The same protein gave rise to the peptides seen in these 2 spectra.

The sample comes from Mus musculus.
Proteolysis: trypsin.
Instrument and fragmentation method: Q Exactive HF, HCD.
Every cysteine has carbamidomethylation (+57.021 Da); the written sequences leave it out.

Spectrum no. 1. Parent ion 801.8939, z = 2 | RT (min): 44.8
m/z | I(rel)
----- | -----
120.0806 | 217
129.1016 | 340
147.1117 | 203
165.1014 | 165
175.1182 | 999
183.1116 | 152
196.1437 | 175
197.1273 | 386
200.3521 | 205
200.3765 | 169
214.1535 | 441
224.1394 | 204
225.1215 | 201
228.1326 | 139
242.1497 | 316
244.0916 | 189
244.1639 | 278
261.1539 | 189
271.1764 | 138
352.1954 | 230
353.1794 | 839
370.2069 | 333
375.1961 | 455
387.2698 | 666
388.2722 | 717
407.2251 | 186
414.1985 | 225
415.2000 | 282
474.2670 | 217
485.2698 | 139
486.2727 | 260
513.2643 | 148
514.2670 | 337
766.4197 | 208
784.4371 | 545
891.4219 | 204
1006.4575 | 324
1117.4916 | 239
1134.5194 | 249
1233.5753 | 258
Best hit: QLQVQDSGSWVNNK
Probability correct: 99%
Ion assignments: 129.1016 y1-H2O+ | 147.1117 y1+ | 214.1535 a2+ | 224.1394 b2-H2O+ | 225.1215 b2-NH3+ | 228.1326 int. QV | 242.1497 b2+ | 244.0916 int. QD | 261.1539 y2+ | 352.1954 b3-H2O+ | 353.1794 b3-NH3+ | 370.2069 b3+ | 375.1961 y3+ | 474.2670 y4+ | 891.4219 y8+ | 1006.4575 y9+ | 1117.4916 y10-NH3+ | 1134.5194 y10+ | 1233.5753 y11+

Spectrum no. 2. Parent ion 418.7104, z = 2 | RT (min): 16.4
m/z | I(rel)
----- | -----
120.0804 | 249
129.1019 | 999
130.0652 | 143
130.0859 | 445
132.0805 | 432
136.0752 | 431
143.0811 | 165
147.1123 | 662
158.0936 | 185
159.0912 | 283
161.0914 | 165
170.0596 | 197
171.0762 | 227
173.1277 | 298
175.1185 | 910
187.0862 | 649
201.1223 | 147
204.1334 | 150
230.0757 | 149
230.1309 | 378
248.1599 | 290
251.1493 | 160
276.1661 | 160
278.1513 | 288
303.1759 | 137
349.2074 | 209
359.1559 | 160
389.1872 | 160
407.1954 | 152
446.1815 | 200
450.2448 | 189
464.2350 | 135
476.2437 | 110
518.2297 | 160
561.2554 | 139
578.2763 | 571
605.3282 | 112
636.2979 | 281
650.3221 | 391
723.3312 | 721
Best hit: ISTQEMK
Probability correct: 99%
Ion assignments: 129.1019 y1-H2O+ | 130.0859 y1-NH3+ | 147.1123 y1+ | 173.1277 a2+ | 201.1223 b2+ | 278.1513 y2+ | 359.1559 int. TQE | 389.1872 y3-H2O+ | 407.1954 y3+ | 518.2297 y4-NH3+ | 636.2979 y5+ | 723.3312 y6+

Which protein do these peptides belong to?
S phase cyclin A-associated protein in the ER (Scaper, F8VQ70).

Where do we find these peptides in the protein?
QLQVQDSGSWVNNK (914-927), ISTQEMK (1079-1085).

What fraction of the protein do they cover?
2%, that is 21 of 1398 residues.